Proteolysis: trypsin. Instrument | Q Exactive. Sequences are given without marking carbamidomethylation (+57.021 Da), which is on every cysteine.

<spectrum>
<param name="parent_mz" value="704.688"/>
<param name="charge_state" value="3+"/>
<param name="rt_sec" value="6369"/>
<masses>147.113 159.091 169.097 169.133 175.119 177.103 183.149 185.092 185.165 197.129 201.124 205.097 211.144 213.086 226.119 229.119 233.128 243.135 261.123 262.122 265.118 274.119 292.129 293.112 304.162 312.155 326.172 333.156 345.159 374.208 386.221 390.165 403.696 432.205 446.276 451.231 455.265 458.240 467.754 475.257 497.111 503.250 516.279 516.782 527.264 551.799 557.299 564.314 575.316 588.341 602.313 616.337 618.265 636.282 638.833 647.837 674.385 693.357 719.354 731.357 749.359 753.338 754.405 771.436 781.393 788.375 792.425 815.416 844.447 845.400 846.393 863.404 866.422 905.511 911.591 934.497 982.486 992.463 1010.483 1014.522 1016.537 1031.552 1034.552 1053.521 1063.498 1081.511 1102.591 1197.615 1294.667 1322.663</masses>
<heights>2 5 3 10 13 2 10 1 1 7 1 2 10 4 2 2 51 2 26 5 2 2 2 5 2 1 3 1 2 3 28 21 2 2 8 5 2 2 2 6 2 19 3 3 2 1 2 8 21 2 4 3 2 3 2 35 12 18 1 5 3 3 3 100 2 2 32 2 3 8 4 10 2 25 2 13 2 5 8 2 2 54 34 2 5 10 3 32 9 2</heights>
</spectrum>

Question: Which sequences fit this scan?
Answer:
1. FGSLCALGGFAPYPVESALR, probability 99%

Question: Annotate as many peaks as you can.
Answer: y7 at 771.436; y9 at 1031.552; PY-CO internal at 233.128; y7^2 at 386.221; PY internal at 261.123; y5 at 575.316; y1 at 175.119; y8 at 934.497; y6 at 674.385; b11 at 1081.511; PV-CO internal at 169.133; b9 at 863.404; y4 at 446.276; b9-H2O at 845.400; b10 at 1010.483; PV internal at 197.129; b10-H2O at 992.463; b7-H2O at 731.357; b11-H2O at 1063.498; b7 at 749.359; y10 at 1102.591; y9^2 M+1 at 516.782; y7-NH3 at 754.405; y9^2 at 516.279; AP internal at 169.097; b6 at 636.282; PVE internal at 326.172; b3 at 292.129; LCA internal at 345.159; y9-NH3 at 1014.522; a11 at 1053.521; b8-H2O at 788.375; a10 at 982.486; y8^2 at 467.754; b3-H2O at 274.119; y5-H2O at 557.299; b6-H2O at 618.265; VE internal at 229.119; b2 at 205.097; a2 at 177.103; LCAL internal at 458.240; y10^2 at 551.799; SL internal at 201.124; GGFA internal at 333.156

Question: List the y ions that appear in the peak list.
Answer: y1, y4, y5, y6, y7, y8, y9 and y10.

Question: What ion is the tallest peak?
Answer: m/z 771.436 corresponds to y7, i.e. the last 7 residues (PVESALR), charge 1+.

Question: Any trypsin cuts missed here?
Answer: There are none.

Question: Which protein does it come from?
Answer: Formate dehydrogenase subunit beta (fdsB, A0A9W6LR70, Methylocystis echinoides), residues 482 to 501; the same sequence is also encoded elsewhere (other genes: 2).